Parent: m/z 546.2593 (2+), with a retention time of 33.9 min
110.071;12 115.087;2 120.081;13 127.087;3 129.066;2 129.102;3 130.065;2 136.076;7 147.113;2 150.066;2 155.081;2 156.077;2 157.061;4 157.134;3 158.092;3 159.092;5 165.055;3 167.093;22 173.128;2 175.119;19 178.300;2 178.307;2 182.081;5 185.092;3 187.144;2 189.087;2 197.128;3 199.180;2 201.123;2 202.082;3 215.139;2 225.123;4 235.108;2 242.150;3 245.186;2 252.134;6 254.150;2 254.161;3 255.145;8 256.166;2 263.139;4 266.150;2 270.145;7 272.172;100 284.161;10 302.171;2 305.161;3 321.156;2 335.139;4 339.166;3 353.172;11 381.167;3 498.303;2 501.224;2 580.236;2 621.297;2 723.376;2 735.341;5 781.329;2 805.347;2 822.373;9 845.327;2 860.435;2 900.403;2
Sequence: (+27.99)-QLSNSFDPR
Assignment confidence: 0.90
Modified residues: formylation on the N-terminus
Calculated monoisotopic mass: 1090.5043 Da
Precursor error: -0.3 ppm
Intensity explained: 56%
Precursor neutral mass: 1090.504 Da
Matched peaks: 120.08 immonium F | 129.07 a1 | 157.06 b1 | 158.09 y1-NH3 | 173.13 int LS-CO | 175.12 y1 | 201.12 int LS | 202.08 int SN | 235.11 int SF | 242.15 a2 | 252.13 b2-H2O | 254.16 y2-H2O | 255.15 y2-NH3 | 270.15 b2 | 272.17 y2 | 339.17 b3-H2O | 621.30 y5 | 735.34 y6 | 805.35 y7-NH3 | 822.37 y7

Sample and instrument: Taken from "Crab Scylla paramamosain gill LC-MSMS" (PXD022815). The sample was prepared from Scylla paramamosain. Proteins were digested with trypsin. The instrument was Orbitrap Fusion Lumos, and the fragmentation method was HCD.